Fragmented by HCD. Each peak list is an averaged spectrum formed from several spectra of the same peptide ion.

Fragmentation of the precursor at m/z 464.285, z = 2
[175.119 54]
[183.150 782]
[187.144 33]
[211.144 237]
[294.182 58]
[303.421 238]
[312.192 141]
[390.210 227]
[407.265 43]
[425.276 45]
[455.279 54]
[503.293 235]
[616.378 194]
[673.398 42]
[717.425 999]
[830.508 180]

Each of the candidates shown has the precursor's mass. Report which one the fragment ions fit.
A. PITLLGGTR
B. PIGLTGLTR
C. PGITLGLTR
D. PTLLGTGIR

Choice A (PITLLGGTR).

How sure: very high
Assignments: y1 (175.119), a2 (183.150), b2 (211.144), b3-H2O (294.182), b3 (312.192), y4 (390.210), b4-H2O (407.265), b4 (425.276), precursor-H2O²⁺ (455.279), y5 (503.293), y6 (616.378), y7 (717.425), y8 (830.508)